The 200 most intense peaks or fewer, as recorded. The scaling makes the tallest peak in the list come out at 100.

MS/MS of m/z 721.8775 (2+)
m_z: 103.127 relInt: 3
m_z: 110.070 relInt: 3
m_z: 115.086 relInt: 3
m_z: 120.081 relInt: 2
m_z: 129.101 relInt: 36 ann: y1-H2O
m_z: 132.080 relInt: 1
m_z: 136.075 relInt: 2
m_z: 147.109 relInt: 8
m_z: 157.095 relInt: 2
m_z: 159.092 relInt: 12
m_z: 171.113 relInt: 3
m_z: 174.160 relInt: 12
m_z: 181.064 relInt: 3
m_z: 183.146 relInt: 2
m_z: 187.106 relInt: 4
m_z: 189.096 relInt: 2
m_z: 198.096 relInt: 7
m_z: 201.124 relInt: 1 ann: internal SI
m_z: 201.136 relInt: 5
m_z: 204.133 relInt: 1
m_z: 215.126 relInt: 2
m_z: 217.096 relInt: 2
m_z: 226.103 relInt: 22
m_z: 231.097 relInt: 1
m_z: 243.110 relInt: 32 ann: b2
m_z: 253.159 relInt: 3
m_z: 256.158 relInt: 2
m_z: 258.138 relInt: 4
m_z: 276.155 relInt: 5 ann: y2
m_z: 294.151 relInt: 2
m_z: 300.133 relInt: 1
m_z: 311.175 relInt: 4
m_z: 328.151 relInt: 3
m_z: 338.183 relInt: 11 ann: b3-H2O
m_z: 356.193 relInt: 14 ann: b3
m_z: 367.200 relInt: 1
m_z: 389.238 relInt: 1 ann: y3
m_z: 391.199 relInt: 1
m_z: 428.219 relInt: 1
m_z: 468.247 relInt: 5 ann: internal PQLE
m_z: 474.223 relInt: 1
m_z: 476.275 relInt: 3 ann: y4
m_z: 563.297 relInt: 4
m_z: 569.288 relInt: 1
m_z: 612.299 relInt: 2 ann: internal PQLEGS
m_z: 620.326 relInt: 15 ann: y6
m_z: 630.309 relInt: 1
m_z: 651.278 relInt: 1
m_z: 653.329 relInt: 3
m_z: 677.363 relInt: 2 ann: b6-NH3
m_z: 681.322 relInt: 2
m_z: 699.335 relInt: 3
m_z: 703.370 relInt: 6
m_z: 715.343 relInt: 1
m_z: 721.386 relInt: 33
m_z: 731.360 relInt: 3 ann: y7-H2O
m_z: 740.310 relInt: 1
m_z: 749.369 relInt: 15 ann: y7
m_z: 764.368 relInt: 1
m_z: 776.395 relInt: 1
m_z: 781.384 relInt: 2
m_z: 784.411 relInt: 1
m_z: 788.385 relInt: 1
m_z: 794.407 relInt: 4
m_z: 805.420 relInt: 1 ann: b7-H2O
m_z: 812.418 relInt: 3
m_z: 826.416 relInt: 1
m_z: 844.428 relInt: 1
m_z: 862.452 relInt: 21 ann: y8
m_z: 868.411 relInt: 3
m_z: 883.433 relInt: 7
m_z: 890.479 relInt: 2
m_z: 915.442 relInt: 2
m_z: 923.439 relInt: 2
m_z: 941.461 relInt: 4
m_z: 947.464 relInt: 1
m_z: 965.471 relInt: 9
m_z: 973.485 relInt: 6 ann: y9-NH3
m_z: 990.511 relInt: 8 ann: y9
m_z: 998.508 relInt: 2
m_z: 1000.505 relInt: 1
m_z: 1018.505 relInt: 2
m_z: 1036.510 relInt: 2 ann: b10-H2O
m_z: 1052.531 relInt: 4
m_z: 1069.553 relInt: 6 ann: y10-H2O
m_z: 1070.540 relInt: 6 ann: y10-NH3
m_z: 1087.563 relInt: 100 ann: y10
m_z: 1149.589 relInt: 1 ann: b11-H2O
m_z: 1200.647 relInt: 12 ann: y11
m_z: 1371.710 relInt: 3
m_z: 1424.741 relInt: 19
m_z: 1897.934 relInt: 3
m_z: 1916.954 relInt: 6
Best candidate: QNLPQLEGSSIEK [0.99]
Modified residues: none
Cleavages seen: 9 of 12
Neutral mass: 1441.740 Da
Stretches of unproven order: Q1-N2, G8-S9, E12-K13

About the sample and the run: Cleaved with trypsin.